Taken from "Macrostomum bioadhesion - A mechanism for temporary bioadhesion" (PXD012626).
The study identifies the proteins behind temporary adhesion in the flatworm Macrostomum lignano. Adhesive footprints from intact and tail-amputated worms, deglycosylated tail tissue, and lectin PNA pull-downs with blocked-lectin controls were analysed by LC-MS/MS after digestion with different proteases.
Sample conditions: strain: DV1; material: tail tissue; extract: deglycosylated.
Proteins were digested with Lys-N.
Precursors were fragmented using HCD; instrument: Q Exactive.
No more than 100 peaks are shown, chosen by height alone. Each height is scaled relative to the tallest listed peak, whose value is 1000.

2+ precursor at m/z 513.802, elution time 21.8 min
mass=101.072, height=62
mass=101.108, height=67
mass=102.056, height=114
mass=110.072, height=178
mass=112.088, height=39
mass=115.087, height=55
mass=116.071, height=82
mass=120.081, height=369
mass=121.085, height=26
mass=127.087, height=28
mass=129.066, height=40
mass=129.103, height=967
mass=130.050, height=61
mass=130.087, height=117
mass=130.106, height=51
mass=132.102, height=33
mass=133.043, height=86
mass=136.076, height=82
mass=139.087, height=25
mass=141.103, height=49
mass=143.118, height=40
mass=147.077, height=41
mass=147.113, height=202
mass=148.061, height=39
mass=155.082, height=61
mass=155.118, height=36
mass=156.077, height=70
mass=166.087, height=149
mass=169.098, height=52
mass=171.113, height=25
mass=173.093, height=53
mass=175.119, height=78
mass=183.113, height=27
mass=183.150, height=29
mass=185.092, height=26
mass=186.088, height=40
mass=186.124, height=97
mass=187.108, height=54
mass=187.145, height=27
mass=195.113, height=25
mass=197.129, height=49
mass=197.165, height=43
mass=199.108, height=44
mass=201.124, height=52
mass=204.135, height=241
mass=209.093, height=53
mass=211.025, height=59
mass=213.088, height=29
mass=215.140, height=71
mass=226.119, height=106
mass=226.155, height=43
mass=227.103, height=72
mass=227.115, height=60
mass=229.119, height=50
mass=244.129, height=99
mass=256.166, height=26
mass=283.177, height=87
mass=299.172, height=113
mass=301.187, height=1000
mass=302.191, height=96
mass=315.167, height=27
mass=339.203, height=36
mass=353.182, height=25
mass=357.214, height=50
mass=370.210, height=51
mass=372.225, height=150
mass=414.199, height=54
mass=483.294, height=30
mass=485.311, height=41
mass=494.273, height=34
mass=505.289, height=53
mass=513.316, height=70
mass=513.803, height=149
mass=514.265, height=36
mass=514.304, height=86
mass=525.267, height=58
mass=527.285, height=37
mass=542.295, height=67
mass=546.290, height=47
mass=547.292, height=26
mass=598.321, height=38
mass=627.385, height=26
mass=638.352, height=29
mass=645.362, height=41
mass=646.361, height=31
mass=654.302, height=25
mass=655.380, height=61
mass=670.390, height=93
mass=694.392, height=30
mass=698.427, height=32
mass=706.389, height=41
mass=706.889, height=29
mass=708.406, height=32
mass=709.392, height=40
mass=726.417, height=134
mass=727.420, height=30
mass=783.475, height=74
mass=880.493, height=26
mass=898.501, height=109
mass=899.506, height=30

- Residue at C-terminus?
  K, that is, lysine.

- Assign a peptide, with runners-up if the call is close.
  KDLGQLAPGK
Chance of being right: 99%

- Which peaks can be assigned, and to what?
  y(3) = 301.187, y(1)-18 = 129.103, y(2) = 204.135, y(1) = 147.113, y(4) = 372.225, precursor(2+) = 513.803, b(7) = 726.417, y(1)-17 = 130.087, int LGQ = 299.172, y(9) = 898.501, b(2)-18 = 226.119, b(2) = 244.129, y(2)-18 = 186.124, y(3) 13C = 302.191, y(7) = 670.390, y(3)-18 = 283.177, precursor(2+) 13C = 514.304, y(8) = 783.475, b(2)-17 = 227.103, a(1) = 101.108, b(5) = 542.295, immonium Q = 101.072, b(6) = 655.380, b(5)-17 = 525.267, int DLGQ = 414.199, y(2)-17 = 187.108, precursor-17(2+) = 505.289, y(1)-18 13C = 130.106, int GQLA = 370.210, b(3) = 357.214, y(5) = 485.311, b(7)-17 = 709.392, b(3)-18 = 339.203, b(7)-18 = 708.406, b(7) 13C = 727.420, y(9) 13C = 899.506, b(6)-17 = 638.352, b(9) = 880.493, a(6) = 627.385

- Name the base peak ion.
  m/z 301.187 is due to y(3), that is, the last 3 residues (PGK), charge 1+.

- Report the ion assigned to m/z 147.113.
  At m/z 147.113 the ion is y(1), which denotes the last residue (K), charge 1+.

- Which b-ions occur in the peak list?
  b2, b3, b5, b6, b7 and b9.

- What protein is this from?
  Aconitate hydratase, mitochondrial (A0A1I8GD75), residues 745 to 754 (other genes whose proteins hold it: 3).